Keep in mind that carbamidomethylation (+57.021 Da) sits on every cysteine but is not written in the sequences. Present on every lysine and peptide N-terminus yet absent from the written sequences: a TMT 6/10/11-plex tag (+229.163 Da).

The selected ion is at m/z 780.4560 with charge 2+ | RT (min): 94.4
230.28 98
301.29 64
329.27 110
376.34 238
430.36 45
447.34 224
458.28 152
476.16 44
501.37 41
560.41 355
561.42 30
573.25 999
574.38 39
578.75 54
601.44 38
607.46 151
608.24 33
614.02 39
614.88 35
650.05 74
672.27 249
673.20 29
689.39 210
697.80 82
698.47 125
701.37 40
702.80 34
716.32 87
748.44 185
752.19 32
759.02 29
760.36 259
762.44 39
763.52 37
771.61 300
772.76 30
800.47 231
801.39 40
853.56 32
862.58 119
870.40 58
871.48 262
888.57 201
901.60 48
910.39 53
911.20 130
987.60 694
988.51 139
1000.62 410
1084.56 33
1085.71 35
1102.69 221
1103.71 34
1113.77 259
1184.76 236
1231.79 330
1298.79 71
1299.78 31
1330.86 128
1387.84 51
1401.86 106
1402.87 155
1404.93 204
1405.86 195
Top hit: VEDVQAELAK
P(correct): 99%
Alternative assignments: n/a
Chemical formula: C63[13C]8H120N14[15N]2O22; Calculated mass: 1558.8972 Da; Precursor mass error: +0.1 ppm; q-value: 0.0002; Protein: RNA helicase (PAPYR_702, A0ABQ8UW72); Position in protein: 92-101; Protein's organism: Paratrimastix pyriformis; Neutral mass: 1558.897 Da; Stretches of unproven order: none
Marked peaks:
| m/z | ion |
|---|---|
| 301.29 | a1 |
| 329.27 | b1 |
| 376.34 | y1 |
| 447.34 | y2 |
| 458.28 | b2 |
| 560.41 | y3 |
| 561.42 | y3 13C |
| 573.25 | b3 |
| 574.38 | b3 13C |
| 607.46 | y9-H2O^2 |
| 672.27 | b4 |
| 673.20 | b4 13C |
| 689.39 | y4 |
| 771.61 | parent-H2O^2 |
| 800.47 | b5 |
| 801.39 | b5 13C |
| 853.56 | b6-H2O |
| 871.48 | b6 |
| 888.57 | y6 |
| 987.60 | y7 |
| 988.51 | y7 13C |
| 1000.62 | b7 |
| 1084.56 | y8-H2O |
| 1102.69 | y8 |
| 1103.71 | y8 13C |
| 1113.77 | b8 |
| 1184.76 | b9 |
| 1231.79 | y9 |

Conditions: Taxonomy: Paratrimastix pyriformis. The sample: material: cells; tmt channels: differential centrifugation subcellular fractions (LOPIT). Protease: trypsin. Recorded with CID fragmentation (instrument: Orbitrap Fusion). Fragment tolerance: 0.5 m/z.